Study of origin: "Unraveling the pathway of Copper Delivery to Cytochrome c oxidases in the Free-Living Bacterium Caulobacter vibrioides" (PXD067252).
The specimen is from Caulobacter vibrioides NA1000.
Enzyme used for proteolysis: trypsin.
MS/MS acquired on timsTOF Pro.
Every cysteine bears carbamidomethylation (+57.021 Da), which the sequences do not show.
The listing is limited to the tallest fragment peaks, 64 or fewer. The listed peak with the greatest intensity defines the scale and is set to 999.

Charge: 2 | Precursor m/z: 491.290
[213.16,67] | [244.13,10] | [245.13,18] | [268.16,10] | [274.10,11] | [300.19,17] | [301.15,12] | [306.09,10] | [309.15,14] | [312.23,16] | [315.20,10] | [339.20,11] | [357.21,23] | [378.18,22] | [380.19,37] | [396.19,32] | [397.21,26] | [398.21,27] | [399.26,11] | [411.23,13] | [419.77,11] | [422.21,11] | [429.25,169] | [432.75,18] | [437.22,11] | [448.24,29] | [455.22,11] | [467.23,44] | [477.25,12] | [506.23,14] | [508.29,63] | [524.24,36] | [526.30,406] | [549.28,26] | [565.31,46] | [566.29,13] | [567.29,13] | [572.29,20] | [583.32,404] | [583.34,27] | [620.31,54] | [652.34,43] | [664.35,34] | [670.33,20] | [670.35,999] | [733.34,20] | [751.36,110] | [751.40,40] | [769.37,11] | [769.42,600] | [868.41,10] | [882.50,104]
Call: VLVSGPPGAGK, probability 99%
Mods: none
Bonds covered: 6 of 10
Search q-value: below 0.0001
Protein: Nitrogen assimilation regulatory protein ntrX (ntrX, A0A0H3C963)
Organism: Caulobacter vibrioides
Stretches of unproven order: P7-K11
Matched peaks: {"213.16": "b2", "300.19": "LVS internal", "309.15": "GPPG internal", "312.23": "b3", "357.21": "LVSG internal", "399.26": "b4", "429.25": "y5", "432.75": "y10-H2O 2+", "526.30": "y6", "566.29": "y7-NH3", "583.32": "y7", "652.34": "y8-H2O", "670.35": "y8", "751.40": "y9-H2O", "769.42": "y9", "882.50": "y10"}